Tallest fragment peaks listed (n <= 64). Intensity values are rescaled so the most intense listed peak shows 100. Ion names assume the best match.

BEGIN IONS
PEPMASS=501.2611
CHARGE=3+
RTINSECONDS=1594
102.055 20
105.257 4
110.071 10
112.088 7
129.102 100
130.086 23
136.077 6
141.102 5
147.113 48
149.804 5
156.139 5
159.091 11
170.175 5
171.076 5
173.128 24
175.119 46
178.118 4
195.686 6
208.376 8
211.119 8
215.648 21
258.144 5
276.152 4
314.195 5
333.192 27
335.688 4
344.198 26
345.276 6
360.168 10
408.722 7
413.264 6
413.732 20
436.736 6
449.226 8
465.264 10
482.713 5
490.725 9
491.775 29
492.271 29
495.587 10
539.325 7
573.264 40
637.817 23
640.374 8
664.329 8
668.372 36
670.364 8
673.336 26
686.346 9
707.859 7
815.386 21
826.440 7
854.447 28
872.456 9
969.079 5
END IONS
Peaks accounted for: 175.119: y1 +R; 215.648: y3^2 +VR; 344.198: y5^2 +QE; 408.722: y6^2 +E; 465.264: y7^2 +L; 637.817: y10^2 +ESE; 573.264: b5; 686.346: b6 +L; 815.386: b7 +E; 664.329: b11^2; 314.195: y2-17; 413.264: y3-17; 670.364: y5-17; 335.688: y5-17^2; 211.119: b2-17; 495.587: precursor-17^3; 102.055: imm E; 112.088: imm R-17
Best hit: ARESELEQEVRR [99%]
Chemical formula: C60H104N22O23; Precursor error: -2.0 ppm; Matched intensity: 33%; Bonds covered: 6 of 11; Protein match: Rab11 family-interacting protein 3 (RAB11FIP3, O75154); Residues: 658-669; Neutral mass: 1500.761 Da; Order not shown by the fragments: A1-R2, E3-E5, Q8-E9, V10-R11

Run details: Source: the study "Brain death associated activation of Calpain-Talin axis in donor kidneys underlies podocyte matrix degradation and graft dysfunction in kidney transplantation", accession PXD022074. The material is from Homo sapiens. Conditions of this sample: run type: fraction series; material: kidney cortex biopsy, pooled; fraction: gel slice 12. Proteins were proteolysed with trypsin. Measurements were performed with Q Exactive HF as the instrument.